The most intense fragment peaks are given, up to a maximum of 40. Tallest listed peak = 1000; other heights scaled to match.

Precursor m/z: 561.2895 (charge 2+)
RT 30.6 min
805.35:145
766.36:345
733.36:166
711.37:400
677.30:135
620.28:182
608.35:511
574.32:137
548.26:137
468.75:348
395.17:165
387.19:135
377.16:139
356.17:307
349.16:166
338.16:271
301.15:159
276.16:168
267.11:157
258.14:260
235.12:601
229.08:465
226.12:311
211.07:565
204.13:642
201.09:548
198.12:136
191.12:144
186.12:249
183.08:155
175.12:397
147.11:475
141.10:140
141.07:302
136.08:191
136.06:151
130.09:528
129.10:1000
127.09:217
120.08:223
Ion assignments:
- 129.10: y1-H2O
- 130.09: y1-NH3
- 147.11: y1
- 186.12: y2-H2O
- 204.13: y2
- 226.12: int GAP
- 377.16: int QHE-H2O
- 395.17: int QHE
- 468.75: y8 2+
- 548.26: b6
- 574.32: y5
- 620.28: int PQHEQ
- 677.30: b7
- 711.37: y6
- 733.36: int PQHEQI
- 805.35: b8
Match: GGAPQHEQIGK
Reliability: 99%
Molecular formula: C47H76N16O16 | Monoisotopic mass: 1120.5625 Da | Precursor mass error: +1.7 ppm | Share of listed intensity explained: 43% | Bonds covered: 7 of 10 | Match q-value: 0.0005 | Protein's organism: Homo sapiens

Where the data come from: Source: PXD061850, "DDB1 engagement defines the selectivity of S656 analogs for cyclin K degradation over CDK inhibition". Sample source (organism): Homo sapiens. Sample details: strain: OCI-AML5; material: cells. Digestion protease: trypsin. Mass spectrometer: Q Exactive HF. Fragmentation method: HCD.